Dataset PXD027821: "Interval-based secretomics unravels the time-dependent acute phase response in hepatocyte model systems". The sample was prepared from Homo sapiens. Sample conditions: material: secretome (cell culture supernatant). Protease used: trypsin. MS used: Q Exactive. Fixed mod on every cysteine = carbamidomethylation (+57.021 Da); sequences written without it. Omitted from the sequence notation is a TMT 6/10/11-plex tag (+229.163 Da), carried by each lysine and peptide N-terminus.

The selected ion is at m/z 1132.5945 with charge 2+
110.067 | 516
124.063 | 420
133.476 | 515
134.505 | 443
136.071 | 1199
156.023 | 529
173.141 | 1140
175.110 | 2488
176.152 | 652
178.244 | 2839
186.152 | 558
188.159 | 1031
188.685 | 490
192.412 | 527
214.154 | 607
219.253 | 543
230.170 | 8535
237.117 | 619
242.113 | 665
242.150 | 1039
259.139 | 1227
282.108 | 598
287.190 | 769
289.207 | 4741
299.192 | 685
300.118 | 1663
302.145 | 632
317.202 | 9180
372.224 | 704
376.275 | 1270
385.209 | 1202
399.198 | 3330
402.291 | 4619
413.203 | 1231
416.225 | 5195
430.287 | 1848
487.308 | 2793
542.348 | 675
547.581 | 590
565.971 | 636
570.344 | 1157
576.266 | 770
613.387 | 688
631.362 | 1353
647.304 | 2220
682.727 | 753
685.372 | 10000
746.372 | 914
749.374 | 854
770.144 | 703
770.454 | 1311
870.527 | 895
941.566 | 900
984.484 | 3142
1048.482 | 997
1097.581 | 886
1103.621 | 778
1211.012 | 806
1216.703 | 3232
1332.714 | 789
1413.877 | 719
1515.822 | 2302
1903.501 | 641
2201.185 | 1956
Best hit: SIGM(ox)DPSDIYAVIQIPGSR
Assignment confidence: probable, 90%
Mods: oxidation on M4; Monoisotopic mass: 2263.1721 Da; Share of listed intensity explained: 67%; Cleavages seen: 8 of 18; Organism: Homo sapiens; Measured neutral mass: 2263.174 Da
Peak annotations:
110.067 | 516 unknown
124.063 | 420 unknown
133.476 | 515 unknown
134.505 | 443 unknown
136.071 | 1199 unknown
156.023 | 529 unknown
173.141 | 1140 unknown
175.110 | 2488 unknown
176.152 | 652 unknown
178.244 | 2839 unknown
186.152 | 558 unknown
188.159 | 1031 unknown
188.685 | 490 unknown
192.412 | 527 unknown
214.154 | 607 unknown
219.253 | 543 unknown
230.170 | 8535 tag ion
237.117 | 619 unknown
242.113 | 665 int(PGS)
242.150 | 1039 unknown
259.139 | 1227 unknown
282.108 | 598 int(DPS-H2O)
287.190 | 769 unknown
289.207 | 4741 a(1)
299.192 | 685 unknown
300.118 | 1663 int(DPS)
302.145 | 632 y(3)-NH3
317.202 | 9180 b(1)
372.224 | 704 unknown
376.275 | 1270 unknown
385.209 | 1202 unknown
399.198 | 3330 y(4)-NH3
402.291 | 4619 a(2)
413.203 | 1231 int(PSDI)
416.225 | 5195 y(4)
430.287 | 1848 b(2)
487.308 | 2793 b(3)
542.348 | 675 unknown
547.581 | 590 unknown
565.971 | 636 unknown
570.344 | 1157 b(4)-CH4SO
576.266 | 770 int(PSDIY)
613.387 | 688 unknown
631.362 | 1353 unknown
647.304 | 2220 int(PSDIYA)
682.727 | 753 unknown
685.372 | 10000 b(5)-CH4SO
746.372 | 914 unknown
749.374 | 854 b(5)
770.144 | 703 unknown
770.454 | 1311 y(7)
870.527 | 895 unknown
941.566 | 900 unknown
984.484 | 3142 b(8)-CH4SO
1048.482 | 997 b(8)
1097.581 | 886 unknown
1103.621 | 778 y(10)
1211.012 | 806 unknown
1216.703 | 3232 y(11)
1332.714 | 789 unknown
1413.877 | 719 unknown
1515.822 | 2302 y(14)
1903.501 | 641 unknown
2201.185 | 1956 unknown